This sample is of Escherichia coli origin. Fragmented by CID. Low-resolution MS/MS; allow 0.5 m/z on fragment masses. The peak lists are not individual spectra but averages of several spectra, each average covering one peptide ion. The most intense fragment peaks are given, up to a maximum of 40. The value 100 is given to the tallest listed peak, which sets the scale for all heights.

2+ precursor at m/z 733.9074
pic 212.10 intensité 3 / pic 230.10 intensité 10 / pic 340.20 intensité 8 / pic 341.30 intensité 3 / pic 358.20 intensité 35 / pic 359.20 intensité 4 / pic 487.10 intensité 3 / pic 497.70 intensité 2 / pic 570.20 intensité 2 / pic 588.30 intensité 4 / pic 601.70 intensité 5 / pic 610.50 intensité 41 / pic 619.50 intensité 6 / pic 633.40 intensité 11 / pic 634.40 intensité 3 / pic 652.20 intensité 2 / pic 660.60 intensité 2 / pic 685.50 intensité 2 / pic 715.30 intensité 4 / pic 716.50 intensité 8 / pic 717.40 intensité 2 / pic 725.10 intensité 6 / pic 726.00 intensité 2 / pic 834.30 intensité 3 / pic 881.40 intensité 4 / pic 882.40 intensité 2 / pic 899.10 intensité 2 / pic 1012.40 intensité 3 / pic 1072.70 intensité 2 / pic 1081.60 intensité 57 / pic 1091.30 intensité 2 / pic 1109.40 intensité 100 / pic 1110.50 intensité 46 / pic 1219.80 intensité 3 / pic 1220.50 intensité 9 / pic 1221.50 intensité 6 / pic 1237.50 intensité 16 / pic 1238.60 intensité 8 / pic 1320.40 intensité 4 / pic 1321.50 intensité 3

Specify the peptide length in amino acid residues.
12 residues in total.

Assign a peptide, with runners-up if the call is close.
TKQPMFTPYLIK
Conf.: very high

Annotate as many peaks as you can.
212.10 = b2-H2O, 230.10 = b2, 340.20 = b3-H2O, 358.20 = b3, 359.20 = b3 13C, 497.70 = y8-H2O 2+, 610.50 = y10-H2O 2+, 619.50 = y10 2+, 633.40 = y5, 634.40 = y5 13C, 715.30 = b6-H2O, 834.30 = b7, 881.40 = y7, 882.40 = y7 13C, 1012.40 = y8, 1109.40 = y9, 1110.50 = y9 13C, 1220.50 = y10-NH3, 1221.50 = y10-NH3 13C, 1237.50 = y10, 1238.60 = y10 13C, 1320.40 = b11, 1321.50 = b11 13C

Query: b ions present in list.
b2, b3, b7 and b11.

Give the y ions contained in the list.
y5, y7, y8, y9 and y10.

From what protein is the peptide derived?
2',3'-cyclic-nucleotide 2'-phosphodiesterase/3'-nucleotidase (cpdB, P08331), residues 147 to 158.

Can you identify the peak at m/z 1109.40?
The annotation at m/z 1109.40 is y9, which stands for the last 9 residues (PMFTPYLIK), charge 1+.